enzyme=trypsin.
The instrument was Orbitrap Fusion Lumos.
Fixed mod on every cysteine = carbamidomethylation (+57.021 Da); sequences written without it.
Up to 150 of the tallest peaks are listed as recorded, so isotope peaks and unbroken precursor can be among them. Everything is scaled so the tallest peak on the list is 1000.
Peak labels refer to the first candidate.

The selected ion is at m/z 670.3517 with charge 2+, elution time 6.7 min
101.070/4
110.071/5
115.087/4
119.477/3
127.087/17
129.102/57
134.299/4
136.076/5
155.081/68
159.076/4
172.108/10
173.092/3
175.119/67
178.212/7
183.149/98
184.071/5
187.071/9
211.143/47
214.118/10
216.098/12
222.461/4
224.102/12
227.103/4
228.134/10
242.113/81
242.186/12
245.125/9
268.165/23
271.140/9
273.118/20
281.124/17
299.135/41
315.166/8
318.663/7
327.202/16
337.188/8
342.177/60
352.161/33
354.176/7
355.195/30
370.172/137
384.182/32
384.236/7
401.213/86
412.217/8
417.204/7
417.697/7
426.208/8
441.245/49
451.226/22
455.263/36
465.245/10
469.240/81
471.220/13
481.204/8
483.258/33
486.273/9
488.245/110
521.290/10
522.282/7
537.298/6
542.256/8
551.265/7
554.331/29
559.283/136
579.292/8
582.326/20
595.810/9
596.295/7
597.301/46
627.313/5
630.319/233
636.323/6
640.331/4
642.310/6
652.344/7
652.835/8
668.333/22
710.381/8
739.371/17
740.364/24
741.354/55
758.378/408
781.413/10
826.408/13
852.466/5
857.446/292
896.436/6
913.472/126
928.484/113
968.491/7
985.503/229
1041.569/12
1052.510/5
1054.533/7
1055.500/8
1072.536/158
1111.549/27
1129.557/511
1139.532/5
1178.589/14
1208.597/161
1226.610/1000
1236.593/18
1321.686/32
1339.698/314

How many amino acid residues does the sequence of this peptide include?
14 amino acid residues.

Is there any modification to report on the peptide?
No reportable modification.

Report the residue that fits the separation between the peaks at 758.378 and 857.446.
Between the peaks lies a gap of 99.068, matching valine (V), for which the residue mass is 99.068.

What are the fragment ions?
175.12 (y1 +R), 401.21 (y3 +PE), 488.25 (y4 +S), 559.28 (y5 +A), 630.32 (y6 +A), 758.38 (y7 +Q), 857.45 (y8 +V), 928.48 (y9 +A), 985.50 (y10 +G), 1072.54 (y11 +S), 1129.56 (y12 +G), 1226.61 (y13 +P), 211.14 (b2 +LP), 268.17 (b3 +G), 355.20 (b4 +S), 412.22 (b5 +G), 483.26 (b6 +A), 582.33 (b7 +V), 710.38 (b8 +Q), 781.41 (b9 +A), 471.22 (y4-17), 542.26 (y5-17), 740.36 (y7-18), 741.35 (y7-17), 1054.53 (y11-18), 1111.55 (y12-18), 1208.60 (y13-18), 337.19 (b4-18), 465.25 (b6-18), 183.15 (a2), 327.20 (a4), 455.26 (a6), 554.33 (a7), 1339.70 (prec), 127.09 (internal PG-28), 155.08 (internal PG), 159.08 (internal AS), 216.10 (internal SGA), 224.10 (internal PGS-18), 227.10 (internal PE), 228.13 (internal VQ), 242.11 (internal PGS), 271.14 (internal QAA), 273.12 (internal GSGA), 299.14 (internal PGSG), 315.17 (internal SGAV), 370.17 (internal PGSGA), 469.24 (internal PGSGAV), 101.07 (imm. Q)

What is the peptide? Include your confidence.
LPGSGAVQAASPER (near certain, 99%)

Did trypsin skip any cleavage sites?
There are none.

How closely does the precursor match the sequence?
By calculation the m/z is 670.3519, which means an error of -0.2 ppm.

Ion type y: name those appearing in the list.
y1, y3, y4, y5, y6, y7, y8, y9, y10, y11, y12 and y13.

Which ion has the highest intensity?
The peak at m/z 1226.610 belongs to y13, i.e. the last 13 residues (PGSGAVQAASPER), charge 1+.